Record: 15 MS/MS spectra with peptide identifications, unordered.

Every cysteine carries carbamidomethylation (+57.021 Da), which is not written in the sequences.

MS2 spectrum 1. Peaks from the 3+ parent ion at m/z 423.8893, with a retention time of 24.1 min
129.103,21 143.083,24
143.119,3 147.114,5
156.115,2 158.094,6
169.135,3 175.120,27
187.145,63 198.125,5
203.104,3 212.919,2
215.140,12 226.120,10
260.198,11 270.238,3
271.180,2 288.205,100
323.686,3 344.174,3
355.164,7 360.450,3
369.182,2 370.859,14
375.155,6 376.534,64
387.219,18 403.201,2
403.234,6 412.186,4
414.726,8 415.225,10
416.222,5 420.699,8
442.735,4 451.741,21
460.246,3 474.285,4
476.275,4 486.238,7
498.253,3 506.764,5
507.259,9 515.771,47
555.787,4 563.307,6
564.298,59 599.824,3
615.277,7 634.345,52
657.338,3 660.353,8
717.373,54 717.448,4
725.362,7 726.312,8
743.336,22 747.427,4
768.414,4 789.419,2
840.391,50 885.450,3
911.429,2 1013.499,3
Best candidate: AAPQEVRDDLR [99%]
Modified residues: none
Share of listed intensity explained: 49%
Identified fragments:
  175.12 y1
  288.21 y2
  403.23 y3
  387.22 y6^2+
  451.74 y7^2+
  515.77 y8^2+
  564.30 y9^2+
  376.53 y9^3+
  143.08 b2
  158.09 y1-NH3
  271.18 y2-NH3
  657.34 y5-NH3
  885.45 y7-NH3
  442.74 y7-H2O^2+
  1013.50 y8-NH3
  506.76 y8-H2O^2+
  507.26 y8-NH3^2+
  555.79 y9-NH3^2+
  355.16 internal-PQE
  486.24 internal-VRDD
  725.36 internal-PQEVRD

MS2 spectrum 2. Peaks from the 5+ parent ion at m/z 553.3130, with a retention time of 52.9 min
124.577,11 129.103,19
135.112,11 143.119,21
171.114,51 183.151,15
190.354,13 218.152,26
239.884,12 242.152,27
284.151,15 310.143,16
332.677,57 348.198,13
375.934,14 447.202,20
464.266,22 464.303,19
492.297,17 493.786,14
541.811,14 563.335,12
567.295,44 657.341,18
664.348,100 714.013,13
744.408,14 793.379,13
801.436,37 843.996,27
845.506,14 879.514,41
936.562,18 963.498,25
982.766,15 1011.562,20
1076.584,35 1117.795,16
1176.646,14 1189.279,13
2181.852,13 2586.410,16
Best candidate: LGALLHPPDPIVINHVIAVEPPHDAK [90%]
Modified residues: none
Share of listed intensity explained: 55%
Identified fragments:
  218.15 y2
  567.30 y5
  284.15 y5^2+
  664.35 y6
  332.68 y6^2+
  963.50 y9
  1076.58 y10
  171.11 b2
  242.15 b3
  1011.56 b10
  844.00 b16^2+
  129.10 y1-H2O
  143.12 a2
  310.14 internal-PPD
  447.20 internal-HPPD
  464.27 internal-VINH

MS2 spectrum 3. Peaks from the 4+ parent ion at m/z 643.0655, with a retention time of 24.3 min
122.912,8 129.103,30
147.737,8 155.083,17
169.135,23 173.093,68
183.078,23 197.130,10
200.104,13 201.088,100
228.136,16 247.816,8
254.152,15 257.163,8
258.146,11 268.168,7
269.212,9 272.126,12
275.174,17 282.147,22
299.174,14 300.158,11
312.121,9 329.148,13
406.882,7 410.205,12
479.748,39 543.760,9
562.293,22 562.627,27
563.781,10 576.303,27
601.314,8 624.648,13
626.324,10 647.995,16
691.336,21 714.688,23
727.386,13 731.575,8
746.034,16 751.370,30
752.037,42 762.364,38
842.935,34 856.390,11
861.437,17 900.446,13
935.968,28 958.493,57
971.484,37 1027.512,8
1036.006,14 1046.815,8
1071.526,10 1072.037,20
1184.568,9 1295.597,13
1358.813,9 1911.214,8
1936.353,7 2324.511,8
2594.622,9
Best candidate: EAVQAEAADTRPEDKPVADTAEQK [99%]
Modified residues: none
Share of listed intensity explained: 73%
Identified fragments:
  275.17 y2
  576.30 y5
  691.34 y6
  762.36 y7
  861.44 y8
  958.49 y9
  479.75 y9^2+
  601.31 y11^2+
  842.94 y15^2+
  562.29 y15^3+
  900.45 y16^2+
  935.97 y17^2+
  971.48 y18^2+
  648.00 y18^3+
  1036.01 y19^2+
  1071.53 y20^2+
  714.69 y20^3+
  201.09 b2
  300.16 b3
  129.10 y1-H2O
  257.16 y2-H2O
  258.15 y2-NH3
  183.08 b2-H2O
  282.15 b3-H2O
  410.21 b4-H2O
  173.09 a2
  169.14 internal-PV-CO
  197.13 internal-PV
  200.10 internal-QA
  228.14 internal-VQ
  268.17 internal-PVA
  272.13 internal-AEA
  299.17 internal-AVQ
  329.15 internal-QAE
  562.63 y15^3+ isotope
  1072.04 y20^2+ isotope

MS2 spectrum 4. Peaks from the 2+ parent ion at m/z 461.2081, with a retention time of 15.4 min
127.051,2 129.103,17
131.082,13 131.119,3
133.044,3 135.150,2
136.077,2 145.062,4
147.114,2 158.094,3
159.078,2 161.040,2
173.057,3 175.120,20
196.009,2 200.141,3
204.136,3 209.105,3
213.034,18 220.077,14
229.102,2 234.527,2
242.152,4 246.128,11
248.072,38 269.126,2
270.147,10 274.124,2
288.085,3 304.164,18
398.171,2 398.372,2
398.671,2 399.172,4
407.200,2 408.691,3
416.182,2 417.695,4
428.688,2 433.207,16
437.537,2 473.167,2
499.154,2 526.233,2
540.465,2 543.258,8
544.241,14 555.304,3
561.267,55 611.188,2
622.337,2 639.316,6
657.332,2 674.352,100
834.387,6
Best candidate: SCLQEER [99%]
Modified residues: only the fixed ones
Share of listed intensity explained: 71%
Identified fragments:
  175.12 y1
  304.16 y2
  433.21 y3
  561.27 y4
  674.35 y5
  834.39 y6
  417.70 y6^2+
  248.07 b2
  158.09 y1-NH3
  416.18 y3-NH3
  543.26 y4-H2O
  544.24 y4-NH3
  657.33 y5-NH3
  408.69 y6-H2O^2+
  220.08 a2
  242.15 internal-LQ
  246.13 internal-CL-CO
  274.12 internal-CL
  133.04 imm. C(cam)

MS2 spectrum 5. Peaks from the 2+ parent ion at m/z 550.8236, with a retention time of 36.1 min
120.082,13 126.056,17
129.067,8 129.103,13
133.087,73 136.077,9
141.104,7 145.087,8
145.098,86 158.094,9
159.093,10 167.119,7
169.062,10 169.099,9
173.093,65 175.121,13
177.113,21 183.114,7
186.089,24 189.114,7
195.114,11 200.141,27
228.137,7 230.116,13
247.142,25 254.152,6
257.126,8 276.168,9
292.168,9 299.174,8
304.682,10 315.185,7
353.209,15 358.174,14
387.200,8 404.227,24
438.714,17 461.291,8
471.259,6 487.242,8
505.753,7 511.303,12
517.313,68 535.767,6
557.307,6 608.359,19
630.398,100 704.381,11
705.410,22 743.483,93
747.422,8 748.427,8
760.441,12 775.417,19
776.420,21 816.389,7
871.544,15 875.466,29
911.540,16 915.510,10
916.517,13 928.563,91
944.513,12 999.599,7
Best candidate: TAGQLLLQTR [99%]
Modified residues: none
Share of listed intensity explained: 54%
Identified fragments:
  175.12 y1
  276.17 y2
  404.23 y3
  517.31 y4
  630.40 y5
  743.48 y6
  871.54 y7
  928.56 y8
  999.60 y9
  173.09 b2
  230.12 b3
  358.17 b4
  471.26 b5
  158.09 y1-NH3
  387.20 y3-NH3
  911.54 y8-NH3
  145.10 a2
  129.07 internal-AG
  186.09 internal-GQ
  257.13 internal-AGQ
  299.17 internal-GQL

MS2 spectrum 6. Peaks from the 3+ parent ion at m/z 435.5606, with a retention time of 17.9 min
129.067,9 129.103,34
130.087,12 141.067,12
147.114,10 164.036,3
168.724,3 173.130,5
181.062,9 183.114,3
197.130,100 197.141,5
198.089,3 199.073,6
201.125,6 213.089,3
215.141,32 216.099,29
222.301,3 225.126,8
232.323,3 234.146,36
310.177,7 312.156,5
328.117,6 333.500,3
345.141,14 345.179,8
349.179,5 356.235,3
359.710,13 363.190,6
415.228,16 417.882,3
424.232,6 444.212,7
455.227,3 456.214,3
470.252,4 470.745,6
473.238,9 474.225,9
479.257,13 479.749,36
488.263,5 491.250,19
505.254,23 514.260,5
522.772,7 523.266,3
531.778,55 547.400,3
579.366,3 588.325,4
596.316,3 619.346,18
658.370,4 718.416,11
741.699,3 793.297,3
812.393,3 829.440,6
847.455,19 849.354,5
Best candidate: ELSQEVKQESK [99%]
Modified residues: none
Share of listed intensity explained: 66%
Identified fragments:
  147.11 y1
  234.15 y2
  363.19 y3
  491.25 y4
  619.35 y5
  310.18 y5^2+
  718.42 y6
  359.71 y6^2+
  847.46 y7
  424.23 y7^2+
  488.26 y8^2+
  531.78 y9^2+
  588.33 y10^2+
  129.10 y1-H2O
  130.09 y1-NH3
  345.18 y3-H2O
  473.24 y4-H2O
  474.23 y4-NH3
  829.44 y7-H2O
  415.23 y7-H2O^2+
  479.26 y8-H2O^2+
  479.75 y8-NH3^2+
  522.77 y9-H2O^2+
  523.27 y9-NH3^2+
  225.13 b2-H2O
  312.16 b3-H2O
  215.14 a2
  173.13 internal-LS-CO
  183.11 internal-LS-H2O
  198.09 internal-SQ-H2O
  201.13 internal-LS
  216.10 internal-SQ
  345.14 internal-SQE
  444.21 internal-SQEV

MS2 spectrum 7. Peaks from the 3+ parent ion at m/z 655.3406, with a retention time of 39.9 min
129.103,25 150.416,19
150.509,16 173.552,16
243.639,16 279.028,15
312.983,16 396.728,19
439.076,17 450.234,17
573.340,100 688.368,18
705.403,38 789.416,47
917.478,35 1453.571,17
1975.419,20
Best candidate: NKYSVLENVQTDPTSLR [90%]
Modified residues: none
Share of listed intensity explained: 57%
Identified fragments:
  573.34 y5
  688.37 y6
  789.42 y7
  917.48 y8
  705.40 b6
  450.23 y8-H2O^2+

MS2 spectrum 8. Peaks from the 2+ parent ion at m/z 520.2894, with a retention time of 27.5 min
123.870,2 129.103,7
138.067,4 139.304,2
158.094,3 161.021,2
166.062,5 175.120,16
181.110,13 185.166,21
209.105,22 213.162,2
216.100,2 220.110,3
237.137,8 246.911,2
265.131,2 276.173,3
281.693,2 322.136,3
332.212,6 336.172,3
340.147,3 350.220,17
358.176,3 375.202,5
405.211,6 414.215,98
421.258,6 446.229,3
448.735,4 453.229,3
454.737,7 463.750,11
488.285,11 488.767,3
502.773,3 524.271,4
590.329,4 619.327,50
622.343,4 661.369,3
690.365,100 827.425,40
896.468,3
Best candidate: LVHAMLAER [99%]
Modified residues: none
Share of listed intensity explained: 85%
Identified fragments:
  175.12 y1
  375.20 y3
  488.29 y4
  619.33 y5
  690.37 y6
  827.43 y7
  414.22 y7^2+
  463.75 y8^2+
  213.16 b2
  350.22 b3
  421.26 b4
  158.09 y1-NH3
  358.18 y3-NH3
  405.21 y7-H2O^2+
  332.21 b3-H2O
  185.17 a2
  181.11 internal-HA-CO
  209.11 internal-HA
  237.14 internal-VH
  340.15 internal-HAM
  453.23 internal-HAML

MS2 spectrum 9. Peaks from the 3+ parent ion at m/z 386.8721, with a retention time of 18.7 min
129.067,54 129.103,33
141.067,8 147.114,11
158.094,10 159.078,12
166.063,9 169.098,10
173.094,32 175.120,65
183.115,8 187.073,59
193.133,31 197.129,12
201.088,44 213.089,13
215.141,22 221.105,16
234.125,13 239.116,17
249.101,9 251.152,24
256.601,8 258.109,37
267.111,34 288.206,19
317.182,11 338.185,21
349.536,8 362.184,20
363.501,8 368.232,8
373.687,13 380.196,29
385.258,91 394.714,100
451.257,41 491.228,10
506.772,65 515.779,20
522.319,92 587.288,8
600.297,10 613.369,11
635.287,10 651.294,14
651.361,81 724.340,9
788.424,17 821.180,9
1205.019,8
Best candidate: GAELHEHPLR [99%]
Modified residues: none
Share of listed intensity explained: 72%
Identified fragments:
  175.12 y1
  288.21 y2
  385.26 y3
  193.13 y3^2+
  522.32 y4
  651.36 y5
  788.42 y6
  394.71 y6^2+
  451.26 y7^2+
  515.78 y8^2+
  129.07 b2
  258.11 b3
  158.09 y1-NH3
  368.23 y3-NH3
  317.18 y5-H2O^2+
  506.77 y8-H2O^2+
  173.09 internal-AE-CO
  201.09 internal-AE
  239.12 internal-HE-CO
  249.10 internal-HE-H2O
  251.15 internal-LH
  267.11 internal-HE
  362.18 internal-ELH-H2O
  380.20 internal-ELH

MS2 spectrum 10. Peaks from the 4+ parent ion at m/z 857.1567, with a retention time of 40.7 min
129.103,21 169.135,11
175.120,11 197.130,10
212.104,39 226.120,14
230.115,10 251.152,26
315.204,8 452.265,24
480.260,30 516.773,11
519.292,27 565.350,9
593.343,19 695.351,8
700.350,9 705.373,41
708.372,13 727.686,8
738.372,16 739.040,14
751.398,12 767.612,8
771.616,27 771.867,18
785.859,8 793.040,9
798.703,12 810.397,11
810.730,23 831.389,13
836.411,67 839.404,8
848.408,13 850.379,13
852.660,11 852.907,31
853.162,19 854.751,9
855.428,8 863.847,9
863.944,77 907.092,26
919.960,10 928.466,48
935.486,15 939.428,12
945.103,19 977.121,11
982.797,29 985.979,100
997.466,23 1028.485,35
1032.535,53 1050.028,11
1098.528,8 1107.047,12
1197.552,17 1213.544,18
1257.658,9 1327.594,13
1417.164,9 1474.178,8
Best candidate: ASALHLDSSDTDNKDEPERSPQPVMWSSVAR [99%]
Modified residues: none
Share of listed intensity explained: 82%
Identified fragments:
  175.12 y1
  519.29 y5
  705.37 y6
  836.41 y7
  935.49 y8
  1032.54 y9
  516.77 y9^2+
  1257.66 y11
  863.94 y15^2+
  928.47 y16^2+
  985.98 y17^2+
  1050.03 y18^2+
  700.35 y18^3+
  1107.05 y19^2+
  738.37 y19^3+
  810.40 y21^3+
  1417.16 y25^2+
  945.10 y25^3+
  982.80 y26^3+
  1028.49 y27^3+
  839.40 y30^4+
  230.12 b3
  480.26 b5
  593.34 b6
  708.37 b7
  997.47 b10
  1213.54 b12
  1327.59 b13
  785.86 b15^2+
  850.38 b16^2+
  1197.55 b22^2+
  798.70 b22^3+
  855.43 y15-NH3^2+
  919.96 y16-NH3^2+
  212.10 b3-H2O
  452.27 a5
  565.35 a6
  852.66 precursor-H2O^4+
  852.91 precursor-NH3^4+
  169.14 internal-PV-CO
  197.13 internal-PV
  226.12 internal-PQ
  251.15 internal-LH
  695.35 internal-PERSPQ
  810.73 y21^3+ isotope
  853.16 precursor-NH3^4+ isotope

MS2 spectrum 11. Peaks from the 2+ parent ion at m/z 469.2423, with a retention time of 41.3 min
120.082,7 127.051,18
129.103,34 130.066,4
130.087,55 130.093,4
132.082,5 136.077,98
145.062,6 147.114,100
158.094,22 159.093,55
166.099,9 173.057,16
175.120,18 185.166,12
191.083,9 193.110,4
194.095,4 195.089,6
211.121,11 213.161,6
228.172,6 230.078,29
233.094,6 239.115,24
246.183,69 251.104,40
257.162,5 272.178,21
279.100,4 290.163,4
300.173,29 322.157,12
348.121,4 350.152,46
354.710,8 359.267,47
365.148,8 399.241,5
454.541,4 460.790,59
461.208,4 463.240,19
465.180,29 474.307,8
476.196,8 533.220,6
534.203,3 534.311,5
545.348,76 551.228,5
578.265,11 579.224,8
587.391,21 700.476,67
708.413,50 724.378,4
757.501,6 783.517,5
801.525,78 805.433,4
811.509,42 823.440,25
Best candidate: GGDYWLVK [99%]
Modified residues: none
Share of listed intensity explained: 65%
Identified fragments:
  147.11 y1
  246.18 y2
  359.27 y3
  545.35 y4
  708.41 y5
  354.71 y5^2+
  823.44 y6
  230.08 b3
  579.22 b5
  129.10 y1-H2O
  130.09 y1-NH3
  228.17 y2-H2O
  805.43 y6-H2O
  551.23 a5
  145.06 internal-GD-CO
  173.06 internal-GD
  185.17 internal-LV-CO
  213.16 internal-LV
  251.10 internal-DY-CO
  272.18 internal-WL-CO
  279.10 internal-DY
  300.17 internal-WL
  322.16 internal-YW-CO
  350.15 internal-YW
  399.24 internal-WLV
  463.24 internal-YWL
  465.18 internal-DYW
  578.27 internal-DYWL
  136.08 imm. Y
  159.09 imm. W

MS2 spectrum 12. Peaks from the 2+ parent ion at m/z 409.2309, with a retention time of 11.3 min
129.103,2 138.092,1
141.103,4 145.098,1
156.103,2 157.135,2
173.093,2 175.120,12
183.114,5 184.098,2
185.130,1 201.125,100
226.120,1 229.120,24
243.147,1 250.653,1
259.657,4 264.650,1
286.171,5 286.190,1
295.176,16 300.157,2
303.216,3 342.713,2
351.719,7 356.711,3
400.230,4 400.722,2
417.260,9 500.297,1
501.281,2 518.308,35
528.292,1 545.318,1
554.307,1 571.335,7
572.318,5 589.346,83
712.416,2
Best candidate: DLATNKR [99%]
Modified residues: none
Share of listed intensity explained: 92%
Identified fragments:
  175.12 y1
  303.22 y2
  417.26 y3
  518.31 y4
  259.66 y4^2+
  589.35 y5
  295.18 y5^2+
  351.72 y6^2+
  229.12 b2
  300.16 b3
  286.19 y2-NH3
  500.30 y4-H2O
  501.28 y4-NH3
  250.65 y4-H2O^2+
  571.34 y5-H2O
  572.32 y5-NH3
  286.17 y5-H2O^2+
  342.71 y6-H2O^2+
  201.13 a2
  400.23 precursor-H2O^2+
  400.72 precursor-NH3^2+
  145.10 internal-AT-CO
  157.14 internal-LA-CO
  173.09 internal-AT
  185.13 internal-LA
  243.15 internal-NK

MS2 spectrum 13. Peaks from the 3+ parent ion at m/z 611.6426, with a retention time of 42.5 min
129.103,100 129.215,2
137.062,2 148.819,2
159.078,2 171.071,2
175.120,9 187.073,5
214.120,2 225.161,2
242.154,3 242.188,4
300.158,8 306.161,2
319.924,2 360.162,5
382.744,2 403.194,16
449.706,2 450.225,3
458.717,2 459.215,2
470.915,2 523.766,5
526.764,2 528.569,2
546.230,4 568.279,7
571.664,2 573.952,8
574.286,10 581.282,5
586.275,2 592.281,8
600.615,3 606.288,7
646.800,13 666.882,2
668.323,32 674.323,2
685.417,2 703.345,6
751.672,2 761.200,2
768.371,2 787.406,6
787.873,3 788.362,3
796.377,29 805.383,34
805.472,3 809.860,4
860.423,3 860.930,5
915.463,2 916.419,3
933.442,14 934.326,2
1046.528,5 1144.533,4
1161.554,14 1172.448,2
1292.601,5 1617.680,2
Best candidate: LKGELMDLQHGSAFMR [99%]
Modified residues: none
Share of listed intensity explained: 58%
Identified fragments:
  175.12 y1
  306.16 y2
  668.32 y6
  805.38 y7
  403.19 y7^2+
  933.44 y8
  1046.53 y9
  523.77 y9^2+
  1161.55 y10
  581.28 y10^2+
  1292.60 y11
  646.80 y11^2+
  703.35 y12^2+
  796.38 y14^2+
  860.42 y15^2+
  573.95 y15^3+
  242.19 b2
  787.41 b7
  788.36 y7-NH3
  916.42 y8-NH3
  1144.53 y10-NH3
  225.16 b2-NH3
  159.08 internal-SA
  187.07 internal-GE
  242.15 internal-LQ
  300.16 internal-GEL
  360.16 internal-LMD
  574.29 y15^3+ isotope
  860.93 y15^2+ isotope

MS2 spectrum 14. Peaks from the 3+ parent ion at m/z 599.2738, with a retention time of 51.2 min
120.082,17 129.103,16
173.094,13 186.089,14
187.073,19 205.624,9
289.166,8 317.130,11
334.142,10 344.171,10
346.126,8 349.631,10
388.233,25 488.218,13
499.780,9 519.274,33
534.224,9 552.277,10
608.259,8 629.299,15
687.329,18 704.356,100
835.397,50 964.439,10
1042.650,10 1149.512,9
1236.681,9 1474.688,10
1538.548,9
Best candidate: EAGEFLANEMGQMVNR [99%]
Modified residues: none
Share of listed intensity explained: 75%
Identified fragments:
  289.17 y2
  388.23 y3
  519.27 y4
  704.36 y6
  835.40 y7
  964.44 y8
  1149.51 y10
  534.22 b5
  687.33 y6-NH3
  344.17 y6-NH3^2+
  629.30 b6-H2O
  173.09 a2
  186.09 internal-AN
  187.07 internal-GE
  317.13 internal-MGQ
  334.14 internal-GEF
  120.08 imm. F

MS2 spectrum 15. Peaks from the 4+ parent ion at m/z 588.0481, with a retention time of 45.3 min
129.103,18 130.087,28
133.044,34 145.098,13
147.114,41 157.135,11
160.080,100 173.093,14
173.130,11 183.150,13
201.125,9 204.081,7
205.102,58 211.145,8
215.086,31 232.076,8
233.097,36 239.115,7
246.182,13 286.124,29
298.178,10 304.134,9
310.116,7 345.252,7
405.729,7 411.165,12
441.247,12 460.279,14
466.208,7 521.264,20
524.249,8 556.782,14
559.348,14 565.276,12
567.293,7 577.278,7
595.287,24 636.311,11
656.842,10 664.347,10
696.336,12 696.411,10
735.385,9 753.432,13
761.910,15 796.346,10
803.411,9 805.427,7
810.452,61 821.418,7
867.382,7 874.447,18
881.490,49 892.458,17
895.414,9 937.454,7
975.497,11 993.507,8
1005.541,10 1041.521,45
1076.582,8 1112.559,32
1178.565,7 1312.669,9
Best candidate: MTALGDHTPLSLACAGGHVDVVK [99%]
Modified residues: only the fixed ones
Share of listed intensity explained: 68%
Identified fragments:
  147.11 y1
  246.18 y2
  345.25 y3
  173.13 y3^2+
  460.28 y4
  559.35 y5
  696.41 y6
  753.43 y7
  810.45 y8
  405.73 y8^2+
  881.49 y9
  441.25 y9^2+
  1041.52 y10
  521.26 y10^2+
  1112.56 y11
  556.78 y11^2+
  1312.67 y13
  656.84 y13^2+
  761.91 y15^2+
  233.10 b2
  304.13 b3
  129.10 y1-H2O
  130.09 y1-NH3
  215.09 b2-H2O
  286.12 b3-H2O
  205.10 a2
  145.10 internal-TA-CO
  173.09 internal-TA
  183.15 internal-PL-CO
  201.13 internal-LS
  204.08 internal-AC-CO
  211.15 internal-PL
  232.08 internal-AC
  239.12 internal-HT
  298.18 internal-PLS
  310.12 internal-GDH
  411.17 internal-GDHT
  133.04 imm. C(cam)

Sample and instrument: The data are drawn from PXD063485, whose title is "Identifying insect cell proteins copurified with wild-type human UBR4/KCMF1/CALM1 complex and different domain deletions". The sample was prepared from Trichoplusia ni. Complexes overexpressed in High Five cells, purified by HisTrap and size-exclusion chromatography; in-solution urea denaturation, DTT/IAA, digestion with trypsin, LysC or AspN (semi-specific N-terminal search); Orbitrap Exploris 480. The sample: strain: High Five cells; material: purified recombinant human UBR4/KCMF1/CALM1 complex with copurified insect proteins; extract: HisTrap affinity and size-exclusion purification. The proteins underwent trypsin digestion. Tandem mass spectra were obtained on Orbitrap Exploris 480 by means of HCD fragmentation.